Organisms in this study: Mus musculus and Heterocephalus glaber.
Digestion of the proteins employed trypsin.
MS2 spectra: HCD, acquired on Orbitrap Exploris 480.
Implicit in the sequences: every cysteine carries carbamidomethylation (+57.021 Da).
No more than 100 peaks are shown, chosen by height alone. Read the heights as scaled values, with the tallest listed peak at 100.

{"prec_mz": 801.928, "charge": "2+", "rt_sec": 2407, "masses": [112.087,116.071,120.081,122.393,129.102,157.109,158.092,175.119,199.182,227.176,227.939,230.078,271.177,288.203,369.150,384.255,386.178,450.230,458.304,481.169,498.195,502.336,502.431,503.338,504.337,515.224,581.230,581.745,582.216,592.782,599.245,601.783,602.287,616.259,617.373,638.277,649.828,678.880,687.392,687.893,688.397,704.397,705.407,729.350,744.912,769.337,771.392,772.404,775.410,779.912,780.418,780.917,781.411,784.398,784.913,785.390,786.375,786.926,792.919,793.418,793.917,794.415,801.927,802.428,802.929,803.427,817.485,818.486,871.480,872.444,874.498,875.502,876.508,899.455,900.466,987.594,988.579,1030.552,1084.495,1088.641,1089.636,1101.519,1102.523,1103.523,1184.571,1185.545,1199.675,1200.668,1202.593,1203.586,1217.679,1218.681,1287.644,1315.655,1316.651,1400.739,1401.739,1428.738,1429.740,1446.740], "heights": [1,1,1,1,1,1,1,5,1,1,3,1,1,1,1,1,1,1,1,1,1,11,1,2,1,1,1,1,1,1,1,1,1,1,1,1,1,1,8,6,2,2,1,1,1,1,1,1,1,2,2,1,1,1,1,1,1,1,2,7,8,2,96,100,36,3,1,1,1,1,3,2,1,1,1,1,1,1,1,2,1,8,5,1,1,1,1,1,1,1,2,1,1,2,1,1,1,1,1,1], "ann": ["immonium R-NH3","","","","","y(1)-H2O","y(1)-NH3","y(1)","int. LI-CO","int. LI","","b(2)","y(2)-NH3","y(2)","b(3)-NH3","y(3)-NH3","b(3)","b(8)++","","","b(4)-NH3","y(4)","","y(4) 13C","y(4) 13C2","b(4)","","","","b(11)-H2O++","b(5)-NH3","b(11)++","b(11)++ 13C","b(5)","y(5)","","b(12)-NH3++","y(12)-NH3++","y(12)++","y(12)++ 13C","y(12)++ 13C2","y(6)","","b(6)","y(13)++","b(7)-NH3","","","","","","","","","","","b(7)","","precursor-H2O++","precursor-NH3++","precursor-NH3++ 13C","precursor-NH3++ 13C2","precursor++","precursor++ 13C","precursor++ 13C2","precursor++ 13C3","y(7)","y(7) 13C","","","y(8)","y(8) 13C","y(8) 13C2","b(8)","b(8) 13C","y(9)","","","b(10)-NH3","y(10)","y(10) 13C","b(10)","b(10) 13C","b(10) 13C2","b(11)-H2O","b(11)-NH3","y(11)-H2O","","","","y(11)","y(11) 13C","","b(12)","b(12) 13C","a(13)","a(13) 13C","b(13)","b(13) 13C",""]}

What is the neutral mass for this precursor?
First m/z − 1.00728, then × 2: 1601.841 Da.

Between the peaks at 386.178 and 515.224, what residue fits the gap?
The match is glutamate (E): gap 129.046, residue mass 129.043.

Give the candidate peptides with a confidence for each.
NDRETLGISDTLIR
Match confidence: 0.99
Alternative assignments: none found

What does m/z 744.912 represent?
You are looking at y(13)++ at m/z 744.912, which corresponds to the last 13 residues (DRETLGISDTLIR), charge 2+.

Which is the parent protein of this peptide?
Cystathionine gamma-lyase (GW7_08730, G5C4T8, Heterocephalus glaber), residues 398 to 411 (shared; other genes: 1).

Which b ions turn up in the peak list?
b2, b3, b4, b5, b6, b7, b8, b10, b11, b12 and b13.